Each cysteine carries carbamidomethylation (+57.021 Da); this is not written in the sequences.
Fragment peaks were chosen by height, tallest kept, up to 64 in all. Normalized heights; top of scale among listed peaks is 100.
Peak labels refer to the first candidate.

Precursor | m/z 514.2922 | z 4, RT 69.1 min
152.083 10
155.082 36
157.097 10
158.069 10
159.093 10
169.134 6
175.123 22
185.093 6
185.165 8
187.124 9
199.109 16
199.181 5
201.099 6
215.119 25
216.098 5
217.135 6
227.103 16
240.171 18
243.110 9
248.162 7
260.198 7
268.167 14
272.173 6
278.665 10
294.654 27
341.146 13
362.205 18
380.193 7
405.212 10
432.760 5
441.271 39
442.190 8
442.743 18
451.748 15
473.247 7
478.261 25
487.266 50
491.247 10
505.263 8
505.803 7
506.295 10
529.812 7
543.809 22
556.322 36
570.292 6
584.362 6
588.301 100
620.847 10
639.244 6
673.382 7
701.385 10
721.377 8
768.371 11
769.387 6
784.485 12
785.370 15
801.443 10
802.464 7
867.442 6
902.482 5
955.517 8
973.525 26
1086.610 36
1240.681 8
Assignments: 248.162: y2+ +TK, 362.205: y3+ +N, 491.247: y4+ +E, 588.301: y5+ +P, 294.654: y5++, 701.385: y6+ +L, 673.382: b6+, 801.443: b7+ +Q, 902.482: b8+ +T, 451.748: b8++, 973.525: b9+ +A, 487.266: b9++, 1086.610: b10+ +I, 543.809: b10++, 1240.681: b12+ +PG, 620.847: b12++, 570.292: y5-H2O+, 268.167: b3-H2O+, 442.743: b8-H2O++, 955.517: b9-H2O+, 478.261: b9-H2O++, 155.082: int PG, 199.109: int PE-CO, 216.098: int NT, 227.103: int PE, 341.146: int PEN
Ranking:
- LATHLHQTAIPGILPENTK (confident)
Calculated monoisotopic mass: 2053.1320 Da; Share of listed intensity explained: 56%; Cleavages seen: 11 of 18; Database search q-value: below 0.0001; Residues whose order the peaks leave open: L1-H6, P11-G12, T18-K19

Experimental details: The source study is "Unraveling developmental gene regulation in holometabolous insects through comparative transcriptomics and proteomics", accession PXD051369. The material is from Bombyx mori. Sample details: material: whole animal; time: pupa, day 3 post-pupation; stage: pupa. The protease here was trypsin. Peptides were fragmented with HCD and the spectra were recorded on Orbitrap Exploris 480.